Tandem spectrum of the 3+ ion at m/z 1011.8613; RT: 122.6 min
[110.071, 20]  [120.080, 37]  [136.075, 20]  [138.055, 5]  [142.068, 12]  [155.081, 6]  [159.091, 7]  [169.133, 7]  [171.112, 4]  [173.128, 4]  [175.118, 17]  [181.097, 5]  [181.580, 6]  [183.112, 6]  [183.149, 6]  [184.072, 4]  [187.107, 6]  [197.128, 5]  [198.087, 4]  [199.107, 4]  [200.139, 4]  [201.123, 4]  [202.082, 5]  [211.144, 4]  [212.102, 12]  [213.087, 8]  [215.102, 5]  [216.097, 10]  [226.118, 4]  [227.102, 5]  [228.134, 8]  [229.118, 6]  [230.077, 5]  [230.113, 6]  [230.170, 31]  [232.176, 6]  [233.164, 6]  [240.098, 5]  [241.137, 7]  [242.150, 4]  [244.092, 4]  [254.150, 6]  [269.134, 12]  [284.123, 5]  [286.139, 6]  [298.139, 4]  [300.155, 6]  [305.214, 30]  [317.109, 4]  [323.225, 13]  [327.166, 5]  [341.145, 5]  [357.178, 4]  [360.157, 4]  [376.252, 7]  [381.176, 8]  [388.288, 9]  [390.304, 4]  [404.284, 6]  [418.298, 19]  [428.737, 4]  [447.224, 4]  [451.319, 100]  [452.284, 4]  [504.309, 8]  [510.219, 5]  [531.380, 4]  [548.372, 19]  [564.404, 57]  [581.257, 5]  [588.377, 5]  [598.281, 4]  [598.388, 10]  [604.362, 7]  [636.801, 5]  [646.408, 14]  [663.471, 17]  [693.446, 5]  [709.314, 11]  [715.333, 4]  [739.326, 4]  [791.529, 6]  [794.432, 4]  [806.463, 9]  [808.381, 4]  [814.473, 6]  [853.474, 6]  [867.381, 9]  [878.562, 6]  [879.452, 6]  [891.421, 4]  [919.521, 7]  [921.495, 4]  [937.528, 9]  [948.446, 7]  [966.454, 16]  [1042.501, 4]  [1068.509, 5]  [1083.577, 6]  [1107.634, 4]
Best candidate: TGPPGEEAQVTSQFIADVVDNSQVIK(tmtpro) 0.90
Mods: a TMTpro tag on K26 | Elemental formula: C126[13C]7H214N32[15N]2O46 | Mass error: -0.2 ppm | Explained intensity: 38% | Protein match: Exosome complex component RRP43 (Exosc8, Q9D753) | Stretches of unproven order: T1-A8, T11-V19, D20-N21
What each peak is: 451.32 y1 | 564.40 y2 | 120.08 imm F | 305.21 cleaved tag | 663.47 y3 | 966.45 b10 | 867.38 b9 | 381.18 internal PPGE | 228.13 a3 | 948.45 b10-H2O | 286.14 internal ADV | 878.56 y5 | 791.53 y4 | 300.16 internal IAD | 284.12 internal PGE | 510.22 internal PPGEE | 581.26 internal PPGEEA | 317.11 internal DNS | 1107.63 y7 | 739.33 b8 | 447.22 internal FIAD

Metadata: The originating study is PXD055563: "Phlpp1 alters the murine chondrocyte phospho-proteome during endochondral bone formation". The sample derives from Mus musculus. Experimental condition: material: chondrocytes; extract: total protein (unenriched); fraction: 06. Enzymatic digestion was performed using trypsin. MS instrument: Orbitrap Fusion Lumos.